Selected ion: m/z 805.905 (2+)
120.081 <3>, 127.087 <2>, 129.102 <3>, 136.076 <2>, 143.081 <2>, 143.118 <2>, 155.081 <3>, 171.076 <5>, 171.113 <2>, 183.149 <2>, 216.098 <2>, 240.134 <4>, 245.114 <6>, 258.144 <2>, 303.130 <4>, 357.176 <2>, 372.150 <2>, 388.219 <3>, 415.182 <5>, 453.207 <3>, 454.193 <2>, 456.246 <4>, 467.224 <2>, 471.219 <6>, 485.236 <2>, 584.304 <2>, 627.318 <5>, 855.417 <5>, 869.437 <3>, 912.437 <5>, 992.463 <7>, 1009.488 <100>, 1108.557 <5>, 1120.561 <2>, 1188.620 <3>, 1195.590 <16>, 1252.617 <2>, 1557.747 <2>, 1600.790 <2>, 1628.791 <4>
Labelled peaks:
y7+	627.32
y9+ +PM	855.42
y10+ +G	912.44
y11+ +P	1009.49
y12+ +V	1108.56
y13+ +S	1195.59
b4+	303.13
y11-NH3+	992.46
b2-H2O+	171.08
b6-H2O+	485.24
b7-H2O+	584.30
PG-CO internal	127.09
GI-CO internal	143.12
PG internal	155.08
GI internal	171.11
TGG internal	216.10
GIS-H2O internal	240.13
GIS internal	258.14
Proposed peptide: STGGISVPGPMGPSGPRG
Conf.: good
PTMs: none | Calculated mass: 1609.7882 Da | Explained intensity: 73% | Backbone bonds with an ion: 7 of 17 | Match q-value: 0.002 | Protein: Collagen alpha-1(I) chain (COL1A1, P02452) | Observed mass: 1609.795 Da

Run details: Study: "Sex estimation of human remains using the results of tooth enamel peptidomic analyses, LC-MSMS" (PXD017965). Origin (species): Homo sapiens. Protease treatment was omitted before the peptides were measured. The peptides were measured on Q Exactive.